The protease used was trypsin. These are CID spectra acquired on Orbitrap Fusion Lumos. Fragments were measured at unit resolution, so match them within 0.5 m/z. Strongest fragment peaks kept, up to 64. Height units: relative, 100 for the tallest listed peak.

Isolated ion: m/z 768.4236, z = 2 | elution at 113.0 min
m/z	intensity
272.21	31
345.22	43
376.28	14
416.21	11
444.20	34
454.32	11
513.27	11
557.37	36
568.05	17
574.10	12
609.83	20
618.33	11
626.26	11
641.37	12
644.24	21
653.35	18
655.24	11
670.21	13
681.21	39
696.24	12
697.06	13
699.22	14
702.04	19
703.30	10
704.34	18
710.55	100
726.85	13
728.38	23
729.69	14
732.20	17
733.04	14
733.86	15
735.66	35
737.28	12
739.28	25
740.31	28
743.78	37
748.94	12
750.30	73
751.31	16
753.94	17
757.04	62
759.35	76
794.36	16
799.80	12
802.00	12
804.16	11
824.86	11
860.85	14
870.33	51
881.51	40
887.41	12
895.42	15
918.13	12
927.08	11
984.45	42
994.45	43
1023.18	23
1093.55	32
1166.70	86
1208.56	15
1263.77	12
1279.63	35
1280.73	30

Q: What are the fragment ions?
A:
| m/z | ion |
|---|---|
| 272.21 | y(2) |
| 345.22 | b(1) |
| 416.21 | a(2) |
| 444.20 | b(2) |
| 454.32 | y(4)-98 |
| 557.37 | b(3) |
| 626.26 | b(4)-18 |
| 644.24 | b(4) |
| 681.21 | y(6)-98 |
| 739.28 | b(5)-18 |
| 759.35 | p-18^2+ |
| 794.36 | y(7)-98 |
| 870.33 | b(6) |
| 881.51 | y(8)-98 |
| 984.45 | b(7) |
| 994.45 | y(9)-98 |
| 1093.55 | y(10)-98 |
| 1166.70 | b(9)-98 |
| 1263.77 | b(10)-98 |

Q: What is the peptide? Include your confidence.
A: (tmt)-DVLSLLNLS(ph)PR [99%]

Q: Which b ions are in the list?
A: b1, b2, b3, b4, b6 and b7.

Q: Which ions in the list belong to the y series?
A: y2.